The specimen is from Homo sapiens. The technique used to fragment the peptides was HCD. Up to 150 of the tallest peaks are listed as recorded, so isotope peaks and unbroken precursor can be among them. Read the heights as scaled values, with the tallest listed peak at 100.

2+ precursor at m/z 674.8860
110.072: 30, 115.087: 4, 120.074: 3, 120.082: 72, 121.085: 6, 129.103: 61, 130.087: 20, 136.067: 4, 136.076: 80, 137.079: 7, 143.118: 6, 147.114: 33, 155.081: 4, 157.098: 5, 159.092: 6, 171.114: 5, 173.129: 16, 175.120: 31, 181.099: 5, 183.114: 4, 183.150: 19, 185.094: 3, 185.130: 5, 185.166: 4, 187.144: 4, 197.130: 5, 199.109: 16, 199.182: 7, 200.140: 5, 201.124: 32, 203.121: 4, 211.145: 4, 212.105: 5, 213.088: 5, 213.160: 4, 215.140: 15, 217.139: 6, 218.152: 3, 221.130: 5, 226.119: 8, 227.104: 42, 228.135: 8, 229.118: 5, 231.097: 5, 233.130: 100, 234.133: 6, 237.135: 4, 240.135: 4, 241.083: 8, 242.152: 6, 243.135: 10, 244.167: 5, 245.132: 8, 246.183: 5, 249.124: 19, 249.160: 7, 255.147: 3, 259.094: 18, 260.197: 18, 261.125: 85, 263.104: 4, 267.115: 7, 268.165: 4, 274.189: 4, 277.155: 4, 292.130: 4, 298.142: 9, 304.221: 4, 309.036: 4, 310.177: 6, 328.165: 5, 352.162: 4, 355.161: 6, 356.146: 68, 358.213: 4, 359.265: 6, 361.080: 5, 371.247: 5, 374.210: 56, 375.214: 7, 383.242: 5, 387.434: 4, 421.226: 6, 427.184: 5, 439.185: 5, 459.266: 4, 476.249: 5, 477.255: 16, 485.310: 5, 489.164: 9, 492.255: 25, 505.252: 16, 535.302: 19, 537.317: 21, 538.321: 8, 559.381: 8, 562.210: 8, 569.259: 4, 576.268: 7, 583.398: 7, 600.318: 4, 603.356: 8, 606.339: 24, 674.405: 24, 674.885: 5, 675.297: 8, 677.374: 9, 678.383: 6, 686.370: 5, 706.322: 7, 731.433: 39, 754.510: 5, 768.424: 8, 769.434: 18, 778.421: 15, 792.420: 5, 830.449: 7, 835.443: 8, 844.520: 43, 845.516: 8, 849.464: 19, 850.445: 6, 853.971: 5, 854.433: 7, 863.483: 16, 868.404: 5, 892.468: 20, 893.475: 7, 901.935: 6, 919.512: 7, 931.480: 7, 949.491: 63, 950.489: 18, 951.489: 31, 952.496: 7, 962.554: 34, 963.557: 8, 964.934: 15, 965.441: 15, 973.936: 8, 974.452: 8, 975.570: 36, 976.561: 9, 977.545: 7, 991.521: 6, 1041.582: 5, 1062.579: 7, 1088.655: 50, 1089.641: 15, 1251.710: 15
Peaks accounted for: y1-H2O = 129.10, y1-NH3 = 130.09, imm(Y) = 136.08, imm(Y)+i = 137.08, y1 = 147.11, a2 = 233.13, a2+i = 234.13, y2 = 260.20, b2 = 261.13, y3 = 359.27, b3 = 374.21, b3+i = 375.21, a4 = 477.26, b4 = 505.25, y5 = 559.38, b5-H2O = 600.32, precursor²⁺ = 674.89, y7 = 731.43, y8 = 844.52, y9 = 975.57, y10 = 1088.66, y11 = 1251.71
Shortlist:
1. PYLMLGDSLVLK [secure]
Modifications: none
Chemical formula: C63H105N13O17S
Precursor mass error: +7.6 ppm
Taxon: Homo sapiens
Neutral mass: 1347.757 Da
Residues whose order the peaks leave open: G6-D7, S8-L9